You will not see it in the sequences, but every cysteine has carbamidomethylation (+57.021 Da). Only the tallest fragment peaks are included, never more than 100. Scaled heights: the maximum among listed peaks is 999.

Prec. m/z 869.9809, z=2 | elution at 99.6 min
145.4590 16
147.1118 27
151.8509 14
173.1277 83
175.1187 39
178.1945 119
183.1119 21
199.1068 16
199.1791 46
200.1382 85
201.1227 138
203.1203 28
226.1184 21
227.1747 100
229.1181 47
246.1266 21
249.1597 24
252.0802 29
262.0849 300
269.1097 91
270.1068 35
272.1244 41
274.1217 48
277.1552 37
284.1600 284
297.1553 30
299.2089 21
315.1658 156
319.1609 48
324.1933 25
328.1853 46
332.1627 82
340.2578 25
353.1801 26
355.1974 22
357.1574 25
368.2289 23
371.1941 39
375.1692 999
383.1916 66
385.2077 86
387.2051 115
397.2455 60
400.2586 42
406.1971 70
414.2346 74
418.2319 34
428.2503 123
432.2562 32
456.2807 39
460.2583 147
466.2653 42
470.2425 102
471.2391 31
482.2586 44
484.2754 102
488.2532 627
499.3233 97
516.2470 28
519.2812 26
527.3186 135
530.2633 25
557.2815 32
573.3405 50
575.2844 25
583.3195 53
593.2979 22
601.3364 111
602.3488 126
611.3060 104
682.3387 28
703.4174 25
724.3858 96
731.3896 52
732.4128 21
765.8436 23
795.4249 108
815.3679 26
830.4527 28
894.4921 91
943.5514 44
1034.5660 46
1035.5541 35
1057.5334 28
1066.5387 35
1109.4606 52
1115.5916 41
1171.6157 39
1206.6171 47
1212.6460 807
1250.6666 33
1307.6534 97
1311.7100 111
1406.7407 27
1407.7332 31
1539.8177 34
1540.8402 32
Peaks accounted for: 147.11 y1 | 183.11 b2-NH3 | 200.14 b2 | 270.11 internal PGD | 272.12 internal VGD | 297.16 b3-H2O | 315.17 b3 | 319.16 y3 | 328.19 internal DIV | 383.19 internal PGDI | 385.21 internal GDIV | 418.23 y4 | 428.25 b4 | 456.28 internal KDIV | 482.26 internal PGDIV | 499.32 a5 | 527.32 b5 | 602.35 y6 | 611.31 internal PGDIVE | 731.39 y7 | 830.45 y8 | 943.55 y9 | 1115.59 y11 | 1212.65 y12 | 1311.71 y13 | 1539.82 y15
What it could be:
1. AKDIVPGDIVEIAVGDK (99%)
Chemical formula: C77H131N19O26
Mass error: -2.3 ppm
Explained intensity: 31%
Backbone bonds with an ion: 12 of 16
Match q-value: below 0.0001
From protein: Sarcoplasmic/endoplasmic reticulum calcium ATPase 2 (ATP2A2, P16615)
Location: 142-158
Protein's organism: Homo sapiens
Neutral mass: 1737.947 Da
Further peaks fit a co-eluting peptide: TVMVTGDSMLTAVSVAR [z=2] - 175.12 y1 | 201.12 b2 | 332.16 b3 | 432.26 y4 | 1034.57 y10 | 1206.62 y12 | 1307.65 y13

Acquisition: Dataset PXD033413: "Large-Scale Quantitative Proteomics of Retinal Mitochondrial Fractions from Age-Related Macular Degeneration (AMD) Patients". The sample was taken from Homo sapiens. Enzyme used for proteolysis: trypsin. Measured on Orbitrap Fusion Lumos.